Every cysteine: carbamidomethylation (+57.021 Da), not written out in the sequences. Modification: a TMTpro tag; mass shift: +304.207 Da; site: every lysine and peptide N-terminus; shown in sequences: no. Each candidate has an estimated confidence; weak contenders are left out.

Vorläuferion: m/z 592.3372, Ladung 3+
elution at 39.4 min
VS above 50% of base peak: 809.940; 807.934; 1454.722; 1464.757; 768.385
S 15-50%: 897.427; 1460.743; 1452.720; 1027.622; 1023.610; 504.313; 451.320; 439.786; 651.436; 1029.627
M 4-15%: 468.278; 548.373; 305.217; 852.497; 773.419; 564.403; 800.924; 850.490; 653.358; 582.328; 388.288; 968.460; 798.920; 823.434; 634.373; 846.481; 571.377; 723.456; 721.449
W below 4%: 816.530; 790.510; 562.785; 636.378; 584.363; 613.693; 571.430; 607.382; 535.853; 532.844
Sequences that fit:
1. YNADEARSLK (0.99)
Theoretical neutral mass: 1773.9870 Da | Error: +1.5 ppm | Matched intensity: 30% | Bonds covered: 8 of 9 | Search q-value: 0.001 | Observed mass: 1773.990 Da
Ion assignments:
- 305.217: tag ion
- 439.786: y5++
- 451.320: y1+
- 468.278: b1+
- 504.313: y6++
- 562.785: b7++
- 564.403: y2+
- 651.436: y3+
- 653.358: b3+
- 768.385: b4+
- 790.510: y4-NH3+
- 897.427: b5+
- 968.460: b6+

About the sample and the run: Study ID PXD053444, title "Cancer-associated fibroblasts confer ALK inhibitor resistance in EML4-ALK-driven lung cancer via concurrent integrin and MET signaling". Organism of origin: Homo sapiens. Sample details: run type: fraction series; extract: whole proteome (no phospho-enrichment); tmt channels: vehicle (DMSO) or ALK inhibitor (AL1), monoculture or coculture with fibroblasts, 4 replicates each; fraction: 14. Proteins were subjected to digestion with trypsin. The spectra were recorded on Q Exactive.